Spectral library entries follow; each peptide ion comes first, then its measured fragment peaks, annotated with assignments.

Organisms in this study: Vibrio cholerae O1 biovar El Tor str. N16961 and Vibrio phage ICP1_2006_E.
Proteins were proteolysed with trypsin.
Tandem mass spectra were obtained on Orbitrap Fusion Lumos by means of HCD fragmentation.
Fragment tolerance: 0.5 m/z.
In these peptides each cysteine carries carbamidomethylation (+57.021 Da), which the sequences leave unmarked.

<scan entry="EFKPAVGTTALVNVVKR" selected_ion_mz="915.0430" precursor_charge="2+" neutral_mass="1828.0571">
<mz>141.03 169.12 175.07 186.10 228.04 231.06 239.03 240.05 240.98 249.04 250.01 268.15 276.18 277.12 279.21 286.03 297.22 303.19 312.87 331.15 387.01 396.08 397.12 399.14 402.34 486.07 499.24 502.12 543.13 580.06 598.07 599.22 616.39 638.46 713.38 714.40 715.34 757.18 765.43 815.23 827.40 828.41 897.21 898.61 899.40 999.40 1000.50 1001.53 1100.45 1101.52 1140.53 1141.51 1157.54 1158.55 1256.56 1257.67 1327.59 1328.66 1329.52 1407.53 1408.66 1424.63 1425.72 1426.73</mz>
<intensity>10.2 20.0 17.2 6.6 3.8 10.3 15.2 3.9 4.2 12.9 6.0 9.1 3.7 4.9 5.4 4.2 3.9 3.5 5.4 5.2 5.9 7.4 5.2 4.9 5.5 3.4 3.5 5.6 3.9 3.8 7.1 6.7 4.0 4.3 4.4 9.7 4.5 3.3 3.5 5.0 6.1 4.1 5.7 10.0 4.2 6.7 7.2 3.6 6.4 10.6 3.4 6.9 23.5 52.1 10.6 32.2 3.6 16.3 4.4 5.3 7.3 31.1 100.0 21.3</intensity>
<ion>"" "" "y1" "" "" "" "" "" "" "a2" "" "" "" "b2" "" "y2-NH3" "" "y2" "" "" "b3-H2O" "" "" "" "y3" "" "" "b4" "" "" "" "" "" "" "" "y6" "y6 isotope" "" "" "" "y7" "y7 isotope" "" "y8" "" "y9" "" "" "y10" "" "y11-NH3" "" "y11" "" "y12" "" "y13" "b13" "b13 isotope" "" "" "y14" "" ""</ion>
</scan>
Probability: 99%

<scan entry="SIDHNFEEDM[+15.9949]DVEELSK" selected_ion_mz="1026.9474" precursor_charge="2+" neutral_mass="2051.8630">
<mz>147.06 173.07 175.09 179.94 199.02 215.10 216.12 225.04 229.12 234.13 234.99 239.07 245.04 252.07 252.99 258.97 262.20 263.00 274.16 314.09 347.14 349.15 367.00 374.01 378.08 394.06 407.02 421.12 425.09 443.02 453.10 458.30 476.20 500.17 514.07 521.10 522.15 539.09 549.12 550.22 554.11 567.15 588.11 605.07 617.99 643.28 670.66 673.06 686.16 704.20 714.25 843.23 844.05 887.15 972.33 1085.20 1087.41 1088.31 1149.89 1170.35 1188.66 1285.37 1331.40 1350.19</mz>
<intensity>44.3 45.7 15.1 20.2 17.1 15.6 27.3 34.3 13.8 100.0 19.1 39.4 16.7 36.6 38.9 20.4 13.4 30.1 21.1 13.0 27.0 13.2 35.5 22.6 12.8 13.7 13.4 13.8 55.2 18.3 46.6 15.6 40.1 14.3 12.3 13.2 26.8 45.2 15.6 17.1 12.9 56.9 23.1 22.0 24.9 19.8 32.5 19.3 17.0 23.4 33.9 48.5 13.8 12.3 27.3 20.3 22.4 20.6 15.1 12.5 12.2 33.4 15.6 16.2</intensity>
<ion>"y1" "a2" "" "" "" "" "y2-H2O" "" "" "y2" "" "" "" "" "" "" "" "" "" "" "y3" "" "" "" "" "" "" "" "a4" "" "b4" "" "y4" "" "" "" "" "" "b5-H2O" "b5-NH3" "" "b5" "" "" "" "" "y11++" "" "" "y6" "b6" "b7" "b7 isotope" "" "b8" "" "b9" "" "" "" "" "" "b11-H2O" ""</ion>
</scan>
Probability: 99%